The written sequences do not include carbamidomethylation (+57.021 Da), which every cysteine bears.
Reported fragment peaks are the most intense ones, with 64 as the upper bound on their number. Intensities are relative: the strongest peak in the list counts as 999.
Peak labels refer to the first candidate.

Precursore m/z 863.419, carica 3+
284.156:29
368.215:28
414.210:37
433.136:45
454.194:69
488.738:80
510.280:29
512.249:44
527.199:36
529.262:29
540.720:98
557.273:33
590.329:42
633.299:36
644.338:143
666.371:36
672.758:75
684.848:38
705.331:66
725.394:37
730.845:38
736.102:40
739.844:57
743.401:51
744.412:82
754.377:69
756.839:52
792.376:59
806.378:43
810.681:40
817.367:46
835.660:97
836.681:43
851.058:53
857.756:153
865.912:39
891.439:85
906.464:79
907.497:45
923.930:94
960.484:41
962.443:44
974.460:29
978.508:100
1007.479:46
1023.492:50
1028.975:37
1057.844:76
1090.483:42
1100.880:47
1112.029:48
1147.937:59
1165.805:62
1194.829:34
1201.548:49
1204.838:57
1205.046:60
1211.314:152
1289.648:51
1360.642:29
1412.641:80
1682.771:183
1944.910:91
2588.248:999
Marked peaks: 644.338 y6, 743.401 y7 +V, 906.464 y8 +Y, 1090.483 b9, 756.839 b13++, 806.378 b14++ +V, 1682.771 b15 +A, 1944.910 b17 +YV, 725.394 y7-H2O, 960.484 y9-NH3, 2588.248 parent
Sequence: KTHIQDN(+0.98)HDGTYTVAYVPDVTGR (favoured); KTHIQ(+0.98)DNHDGTYTVAYVPDVTGR (outside chance)
The peaks do not settle the modification site.
Neutral mass: 2587.235 Da

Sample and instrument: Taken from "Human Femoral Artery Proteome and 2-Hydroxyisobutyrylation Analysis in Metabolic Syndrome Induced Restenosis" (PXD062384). Species sampled: Homo sapiens. Cleaved with trypsin. Mass spectrometer used: timsTOF Pro. Processing: isotope clusters collapsed and converted to charge 1; other peaks left as measured.